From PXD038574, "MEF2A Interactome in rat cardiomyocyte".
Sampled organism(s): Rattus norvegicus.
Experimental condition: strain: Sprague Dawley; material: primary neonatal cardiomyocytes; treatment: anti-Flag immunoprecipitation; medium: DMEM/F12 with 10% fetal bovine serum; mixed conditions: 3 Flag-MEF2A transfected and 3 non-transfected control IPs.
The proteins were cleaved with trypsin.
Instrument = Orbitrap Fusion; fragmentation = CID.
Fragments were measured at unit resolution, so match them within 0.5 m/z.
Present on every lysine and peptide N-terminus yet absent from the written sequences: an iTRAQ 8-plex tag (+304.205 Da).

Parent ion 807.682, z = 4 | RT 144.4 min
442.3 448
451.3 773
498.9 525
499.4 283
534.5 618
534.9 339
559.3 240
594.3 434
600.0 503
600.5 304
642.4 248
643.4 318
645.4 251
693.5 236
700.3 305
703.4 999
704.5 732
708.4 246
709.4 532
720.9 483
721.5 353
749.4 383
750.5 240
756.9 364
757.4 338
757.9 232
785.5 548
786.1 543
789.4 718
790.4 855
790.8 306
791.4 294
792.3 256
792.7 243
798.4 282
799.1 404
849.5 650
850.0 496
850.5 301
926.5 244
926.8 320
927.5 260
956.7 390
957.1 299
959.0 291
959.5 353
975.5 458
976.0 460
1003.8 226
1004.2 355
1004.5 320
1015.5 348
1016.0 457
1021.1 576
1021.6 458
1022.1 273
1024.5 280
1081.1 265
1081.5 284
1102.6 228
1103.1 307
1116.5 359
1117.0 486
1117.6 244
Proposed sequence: SDLEM[Oxidation]QYETLQEELMALKK 0.99
PTMs: oxidation on M5; Elemental formula: C120[13C]21H235N32[15N]3O45S2; Theoretical neutral mass: 3226.7233 Da; Cleavages seen: 11 of 18; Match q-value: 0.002; Organism: Homo sapiens
Peak annotations: 451.3 = y1, 709.4 = b9^2, 749.4 = b4, 750.5 = b4+i, 849.5 = y9^2, 956.7 = y11^2, 959.0 = b13^2, 1015.5 = b14^2, 1021.1 = y12^2, 1024.5 = b6, 1081.1 = b15^2, 1103.1 = y13^2, 1117.0 = b16^2